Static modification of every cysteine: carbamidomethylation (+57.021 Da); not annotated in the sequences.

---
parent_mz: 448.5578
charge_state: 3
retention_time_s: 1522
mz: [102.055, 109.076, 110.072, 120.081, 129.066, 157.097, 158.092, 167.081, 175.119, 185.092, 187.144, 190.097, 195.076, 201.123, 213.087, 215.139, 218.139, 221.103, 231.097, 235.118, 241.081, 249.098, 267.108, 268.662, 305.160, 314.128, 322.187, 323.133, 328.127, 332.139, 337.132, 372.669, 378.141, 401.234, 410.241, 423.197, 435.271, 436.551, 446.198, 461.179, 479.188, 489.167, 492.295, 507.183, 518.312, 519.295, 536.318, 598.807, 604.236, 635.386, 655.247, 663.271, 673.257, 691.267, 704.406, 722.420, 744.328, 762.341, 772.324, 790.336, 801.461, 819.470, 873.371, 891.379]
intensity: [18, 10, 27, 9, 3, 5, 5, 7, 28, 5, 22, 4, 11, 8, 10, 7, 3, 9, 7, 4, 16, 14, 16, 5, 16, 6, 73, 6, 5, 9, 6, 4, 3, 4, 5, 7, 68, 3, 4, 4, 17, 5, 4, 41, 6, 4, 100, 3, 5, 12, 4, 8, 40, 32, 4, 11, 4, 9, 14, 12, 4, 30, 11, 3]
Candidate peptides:
1. EEEHPSVTLFR [confident]
Chemical formula: C59H90N16O20; Theoretical neutral mass: 1342.6517 Da; Precursor error: -0.1 ppm; Share of listed intensity explained: 75%; Backbone bonds with an ion: 7 of 10; Organism: Homo sapiens; Order taken from the database: E1-H4
Marked peaks: y(1) 175.12; y(2) 322.19; y(3) 435.27; y(3)(2+) 218.14; y(4) 536.32; y(4)(2+) 268.66; y(5) 635.39; y(6) 722.42; y(7) 819.47; y(7)(2+) 410.24; y(1)-17 158.09; y(2)-17 305.16; y(4)-18 518.31; y(4)-17 519.30; y(6)-18 704.41; y(7)-18 801.46; y(7)-18(2+) 401.23; y(10)-18(2+) 598.81; b(2)-18 241.08; b(4)-18 507.18; b(5)-18 604.24; b(6)-18 691.27; b(7)-18 790.34; b(8)-18 891.38; b(8)-18(2+) 446.20; a(1) 102.06; a(2) 231.10; PS-28 internal 157.10; PS-18 internal 167.08; PS internal 185.09; TL-28 internal 187.14; VT internal 201.12; TL internal 215.14; HP internal 235.12; EH-18 internal 249.10; EH internal 267.11; imm(H) 110.07; imm(F) 120.08

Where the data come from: Sample source (organism): Homo sapiens. Sample conditions: run type: fraction series; strain: Hep3B; material: cells; health: hepatocellular carcinoma; method: Q Exactive, data-dependent LC-MS/MS; fraction: fraction 1. These are HCD spectra.